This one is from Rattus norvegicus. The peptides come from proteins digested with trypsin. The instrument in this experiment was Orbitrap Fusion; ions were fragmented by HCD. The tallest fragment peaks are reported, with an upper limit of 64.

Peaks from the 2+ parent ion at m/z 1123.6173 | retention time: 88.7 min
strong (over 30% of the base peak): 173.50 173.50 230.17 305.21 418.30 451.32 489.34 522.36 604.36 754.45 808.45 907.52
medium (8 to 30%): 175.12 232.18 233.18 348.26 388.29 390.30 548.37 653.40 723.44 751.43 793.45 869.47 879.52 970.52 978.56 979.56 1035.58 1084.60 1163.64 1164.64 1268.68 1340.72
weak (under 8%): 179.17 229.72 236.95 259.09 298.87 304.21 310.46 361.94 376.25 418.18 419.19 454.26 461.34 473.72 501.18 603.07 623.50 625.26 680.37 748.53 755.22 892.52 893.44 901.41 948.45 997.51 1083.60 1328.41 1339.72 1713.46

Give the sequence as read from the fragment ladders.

The uncharged mass of the precursor at m/z 1123.6173 (2+) is 2245.220 Da.

Stepping through the y ions from the C-terminus, beginning from water plus a proton (19.018):
y1 451.32: +432.30 = K(+304.21)
y2 522.36: +71.04 = A
y3 653.40: +131.04 = M
y4 754.45: +101.05 = T
y5 869.47: +115.02 = D
y6 970.52: +101.05 = T
y7 1083.60: +113.08 = L/I
y9 1268.68: +185.08 = a gap (could be A + N, or G + Q, in either order)
y10 1339.72: +71.04 = A
How far from the last y ion to MH+? 906.51 = a stretch that the mass alone does not identify

For the b series, read from the N-terminus and start from a proton (1.007):
b1 418.30: +417.29 = L/I with the terminal +304.21
b2 489.34: +71.04 = A
b3 604.36: +115.02 = D
b4 751.43: +147.07 = F
b5 808.45: +57.02 = G
b6 907.52: +99.07 = V
b7 978.56: +71.04 = A
b8 1035.58: +57.02 = G
b9 1163.64: +128.06 = Q

Assigned peptide (+304.21)-LADFGVAGQLTDTMAK(+304.21), theoretical mass 2245.227 Da. The mass differences alone cannot distinguish L from I.

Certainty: 99%
Peak annotations: intact tag at 305.21, a1 at 390.30, b1 at 418.30, DFGV internal at 419.19, y1 at 451.32, a2 at 461.34, b2 at 489.34, y2 at 522.36, b3 at 604.36, y3 at 653.40, a4 at 723.44, b4 at 751.43, y4 at 754.45, b5 at 808.45, y5 at 869.47, a6 at 879.52, b6 at 907.52, y6 at 970.52, b7 at 978.56, b8 at 1035.58, y7 at 1083.60, y7 isotope at 1084.60, b9 at 1163.64, b9 isotope at 1164.64, y9 at 1268.68, y10 at 1339.72